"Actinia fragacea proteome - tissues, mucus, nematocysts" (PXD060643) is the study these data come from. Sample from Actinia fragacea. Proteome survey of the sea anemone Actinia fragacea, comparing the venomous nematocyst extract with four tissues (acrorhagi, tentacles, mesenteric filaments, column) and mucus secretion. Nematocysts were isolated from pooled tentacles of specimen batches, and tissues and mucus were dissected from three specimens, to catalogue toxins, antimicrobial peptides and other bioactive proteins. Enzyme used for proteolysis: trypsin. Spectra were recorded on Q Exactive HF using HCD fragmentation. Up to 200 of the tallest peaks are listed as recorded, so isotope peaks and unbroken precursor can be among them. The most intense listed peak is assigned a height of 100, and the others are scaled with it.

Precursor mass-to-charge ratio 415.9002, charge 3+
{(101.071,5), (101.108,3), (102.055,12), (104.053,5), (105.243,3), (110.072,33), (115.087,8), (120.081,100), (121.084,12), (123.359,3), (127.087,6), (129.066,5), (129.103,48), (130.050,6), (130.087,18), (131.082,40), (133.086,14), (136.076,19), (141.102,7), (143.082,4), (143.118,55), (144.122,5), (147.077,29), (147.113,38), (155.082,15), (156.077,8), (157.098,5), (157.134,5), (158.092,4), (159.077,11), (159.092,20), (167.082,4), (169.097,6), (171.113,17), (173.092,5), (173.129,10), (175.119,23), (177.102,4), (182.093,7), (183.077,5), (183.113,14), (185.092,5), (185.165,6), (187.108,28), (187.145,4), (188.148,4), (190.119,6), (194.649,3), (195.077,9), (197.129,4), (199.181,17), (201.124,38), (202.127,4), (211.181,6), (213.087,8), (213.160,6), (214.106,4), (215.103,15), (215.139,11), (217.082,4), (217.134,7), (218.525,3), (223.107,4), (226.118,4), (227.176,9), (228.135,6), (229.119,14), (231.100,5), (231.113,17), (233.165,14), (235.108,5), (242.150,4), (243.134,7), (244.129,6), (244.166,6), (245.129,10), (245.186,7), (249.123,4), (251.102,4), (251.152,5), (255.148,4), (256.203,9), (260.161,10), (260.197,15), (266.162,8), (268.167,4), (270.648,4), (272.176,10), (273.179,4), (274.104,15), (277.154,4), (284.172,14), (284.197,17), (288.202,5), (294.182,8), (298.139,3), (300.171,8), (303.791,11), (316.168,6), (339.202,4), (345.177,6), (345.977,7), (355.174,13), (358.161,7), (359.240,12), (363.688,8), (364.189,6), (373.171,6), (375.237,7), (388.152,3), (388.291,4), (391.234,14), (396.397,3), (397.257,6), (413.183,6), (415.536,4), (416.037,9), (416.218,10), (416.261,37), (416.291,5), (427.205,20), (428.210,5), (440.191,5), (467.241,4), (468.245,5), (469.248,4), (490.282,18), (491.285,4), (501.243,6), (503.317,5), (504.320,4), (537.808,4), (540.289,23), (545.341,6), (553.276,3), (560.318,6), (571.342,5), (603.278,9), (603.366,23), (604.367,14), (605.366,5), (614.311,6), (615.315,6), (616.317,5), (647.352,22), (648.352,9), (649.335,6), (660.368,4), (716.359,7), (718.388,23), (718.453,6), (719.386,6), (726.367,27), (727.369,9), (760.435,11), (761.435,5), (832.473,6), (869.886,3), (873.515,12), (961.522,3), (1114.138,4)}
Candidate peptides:
1. SADVLISYLHK - 99%
PTMs: none
Elemental formula: C57H92N14O17
Calculated mass: 1244.6765 Da
Mass error: +1.8 ppm
Matched intensity: 20%
From protein: Calsequestrin (LOC116295963, A0A6P8I4Q8)
Location: 144-154
Neutral mass: 1244.679 Da
Order taken from the database: S1-A2
Fragment assignments:
129.103	y1-H2O
131.082	a2
147.113	y1
110.072	imm(H)
647.352	y5
136.076	imm(Y)
130.087	y1-NH3
274.104	b3
284.172	y2
873.515	y7
760.435	y6
159.077	b2
648.352	y5 isotope
266.162	y2-H2O
397.257	y3
345.177	a4
560.318	y4
373.171	b4
468.245	b5-H2O
761.435	y6 isotope
101.108	imm(K)